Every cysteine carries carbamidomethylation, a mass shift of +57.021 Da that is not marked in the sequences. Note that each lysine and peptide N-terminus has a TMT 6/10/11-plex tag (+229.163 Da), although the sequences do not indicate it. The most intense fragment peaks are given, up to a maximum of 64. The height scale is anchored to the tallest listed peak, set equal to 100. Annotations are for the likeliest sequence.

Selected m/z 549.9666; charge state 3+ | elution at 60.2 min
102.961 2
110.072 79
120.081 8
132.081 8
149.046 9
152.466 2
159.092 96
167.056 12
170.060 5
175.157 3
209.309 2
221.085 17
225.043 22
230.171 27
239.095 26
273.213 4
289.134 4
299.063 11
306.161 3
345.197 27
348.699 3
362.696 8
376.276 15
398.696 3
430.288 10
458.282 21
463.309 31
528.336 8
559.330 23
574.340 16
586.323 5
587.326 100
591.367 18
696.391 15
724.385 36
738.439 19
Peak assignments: y1 at 376.276, y2 at 463.309, y3 at 591.367, y4 at 738.439, b1 at 345.197, b2 at 458.282, b3 at 587.326, b4 at 724.385, b4(2+) at 362.696, y3-17 at 574.340, a2 at 430.288, a3 at 559.330, a4 at 696.391, imm(H) at 110.072, imm(F) at 120.081, imm(W) at 159.092, cleaved tag at 230.171
Peptide call: DLEHWFQSK
Match probability: 0.99
Mods: only the fixed ones
Chemical formula: C71[13C]8H116N16[15N]2O20
Calculated monoisotopic mass: 1646.8822 Da
Precursor mass error: -2.6 ppm
Explained intensity: 79%
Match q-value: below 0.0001
Taxon: Danio rerio
Measured neutral mass: 1646.878 Da
Order not fixed by the main ion series: none

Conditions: Species sampled: Danio rerio. Proteins were subjected to digestion with trypsin. The instrument in this experiment was Q Exactive.